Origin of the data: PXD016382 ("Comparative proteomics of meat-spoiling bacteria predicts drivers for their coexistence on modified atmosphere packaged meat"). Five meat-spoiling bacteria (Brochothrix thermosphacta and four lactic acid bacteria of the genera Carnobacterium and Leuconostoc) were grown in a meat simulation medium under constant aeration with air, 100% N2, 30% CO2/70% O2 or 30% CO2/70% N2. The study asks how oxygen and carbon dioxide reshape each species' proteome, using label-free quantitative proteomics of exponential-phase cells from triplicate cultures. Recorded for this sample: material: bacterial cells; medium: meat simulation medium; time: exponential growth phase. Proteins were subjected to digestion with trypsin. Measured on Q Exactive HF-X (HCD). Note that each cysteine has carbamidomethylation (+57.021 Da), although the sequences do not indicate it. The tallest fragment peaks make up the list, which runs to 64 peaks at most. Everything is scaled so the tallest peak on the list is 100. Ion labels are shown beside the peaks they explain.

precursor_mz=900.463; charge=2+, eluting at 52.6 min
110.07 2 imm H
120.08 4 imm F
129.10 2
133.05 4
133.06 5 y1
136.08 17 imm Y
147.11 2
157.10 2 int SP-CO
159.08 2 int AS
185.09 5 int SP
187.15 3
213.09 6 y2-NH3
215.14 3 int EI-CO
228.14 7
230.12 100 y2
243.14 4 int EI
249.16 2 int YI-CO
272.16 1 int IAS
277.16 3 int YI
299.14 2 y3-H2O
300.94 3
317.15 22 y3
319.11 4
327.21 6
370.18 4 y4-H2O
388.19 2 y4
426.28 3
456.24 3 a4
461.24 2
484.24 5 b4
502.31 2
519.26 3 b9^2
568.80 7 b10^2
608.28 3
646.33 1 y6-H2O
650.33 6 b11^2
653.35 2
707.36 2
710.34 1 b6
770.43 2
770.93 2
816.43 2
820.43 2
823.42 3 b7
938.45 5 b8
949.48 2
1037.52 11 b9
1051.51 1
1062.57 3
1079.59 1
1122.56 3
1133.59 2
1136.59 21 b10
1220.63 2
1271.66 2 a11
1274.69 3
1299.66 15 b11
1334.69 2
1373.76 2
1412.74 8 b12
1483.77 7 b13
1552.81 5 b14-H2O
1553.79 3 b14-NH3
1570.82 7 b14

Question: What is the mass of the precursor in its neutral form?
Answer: (m/z − 1.00728) × 2 = 1798.911 Da.

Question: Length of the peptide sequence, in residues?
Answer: 16 amino acid residues.

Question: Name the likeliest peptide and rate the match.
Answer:
* FAQHPEIDVVYIASPN | confident

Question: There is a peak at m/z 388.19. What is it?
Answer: That peak, m/z 388.19, is y4: the last 4 residues (ASPN), charge 1+.